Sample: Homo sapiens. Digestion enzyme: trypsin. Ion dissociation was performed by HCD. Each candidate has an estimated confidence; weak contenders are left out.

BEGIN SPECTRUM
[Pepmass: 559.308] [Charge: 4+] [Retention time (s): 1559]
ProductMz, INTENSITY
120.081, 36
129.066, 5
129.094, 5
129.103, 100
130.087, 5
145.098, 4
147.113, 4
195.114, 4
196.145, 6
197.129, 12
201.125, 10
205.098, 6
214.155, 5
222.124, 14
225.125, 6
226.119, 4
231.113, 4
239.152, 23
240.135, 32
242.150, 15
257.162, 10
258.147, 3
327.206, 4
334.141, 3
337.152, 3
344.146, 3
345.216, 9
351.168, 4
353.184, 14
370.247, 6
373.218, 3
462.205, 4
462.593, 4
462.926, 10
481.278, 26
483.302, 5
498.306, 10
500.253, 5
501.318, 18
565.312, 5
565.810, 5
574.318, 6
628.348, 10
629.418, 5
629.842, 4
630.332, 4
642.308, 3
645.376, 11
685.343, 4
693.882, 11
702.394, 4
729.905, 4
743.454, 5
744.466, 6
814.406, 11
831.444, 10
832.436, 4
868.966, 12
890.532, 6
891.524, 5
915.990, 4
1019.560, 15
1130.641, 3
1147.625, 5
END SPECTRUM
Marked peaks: y(1) = 147.113, y(3) = 345.216, y(4) = 501.318, y(5) = 629.418, y(6) = 743.454, y(7) = 890.532, y(8) = 1019.560, y(9) = 1147.625, y(9)++ = 574.318, y(11)++ = 702.394, y(14)++ = 868.966, b(2) = 257.162, b(3) = 370.247, b(4) = 498.306, b(5) = 645.376, b(7) = 831.444, y(1)-H2O = 129.103, y(1)-NH3 = 130.087, y(3)-H2O = 327.206, y(4)-H2O = 483.302, y(9)-H2O++ = 565.312, y(9)-NH3++ = 565.810, y(10)-NH3++ = 629.842, y(11)-NH3++ = 693.882, b(2)-H2O = 239.152, b(2)-NH3 = 240.135, b(4)-NH3 = 481.278, b(5)-NH3 = 628.348, b(7)-NH3 = 814.406, int QI-CO = 214.155, int QI = 242.150, int FAD = 334.141, int DQKQ = 500.253, F immonium = 120.081
Possible peptides:
  KQIQFADQKQEFNKRPTK - 0.99
Mods: none
Monoisotopic mass: 2233.1967 Da
Share of listed intensity explained: 73%
Protein match: Adenosylhomocysteinase 3 (AHCYL2, Q96HN2)
Taxon: Homo sapiens
Precursor neutral mass: 2233.203 Da
Order taken from the database: K1-Q2, A6-D7, Q8-K9, P16-T17